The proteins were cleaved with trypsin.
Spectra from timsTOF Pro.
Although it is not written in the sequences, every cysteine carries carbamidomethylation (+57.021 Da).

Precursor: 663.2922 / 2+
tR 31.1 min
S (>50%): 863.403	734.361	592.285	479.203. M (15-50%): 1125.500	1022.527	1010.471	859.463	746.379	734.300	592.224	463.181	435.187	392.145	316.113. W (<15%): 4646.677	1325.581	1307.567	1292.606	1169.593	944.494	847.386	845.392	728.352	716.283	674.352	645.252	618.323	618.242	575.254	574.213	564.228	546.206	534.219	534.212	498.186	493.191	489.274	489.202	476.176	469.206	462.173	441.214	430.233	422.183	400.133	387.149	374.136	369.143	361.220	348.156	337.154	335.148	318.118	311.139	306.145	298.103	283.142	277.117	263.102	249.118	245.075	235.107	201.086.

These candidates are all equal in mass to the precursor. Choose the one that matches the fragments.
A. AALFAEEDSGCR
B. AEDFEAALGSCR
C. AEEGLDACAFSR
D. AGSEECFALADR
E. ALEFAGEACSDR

B = AEDFEAALGSCR. How many b and y ions match? 4 for A, 14 for B, 3 for C, 0 for D and 1 for E.

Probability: 99%
Explained peaks: y2 = 335.148 | y3 = 422.183 | y4 = 479.203 | y5 = 592.285 | y7 = 734.361 | y8 = 863.403 | y9 = 1010.471 | y10 = 1125.500 | b2 = 201.086 | b3 = 316.113 | b4 = 463.181 | b5 = 592.224 | b7 = 734.300 | b8 = 847.386 | y2-NH3 = 318.118 | y4-NH3 = 462.173 | y5-NH3 = 575.254 | y8-H2O = 845.392 | b3-H2O = 298.103 | b5-H2O = 574.213 | b6-H2O = 645.252 | b7-H2O = 716.283 | a4 = 435.187 | a5 = 564.228 | precursor = 1325.581 | internal-DF-CO = 235.107 | internal-ED = 245.075 | internal-DF = 263.102 | internal-FE = 277.117 | internal-FEA = 348.156 | internal-EDF-H2O = 374.136 | internal-EDF = 392.145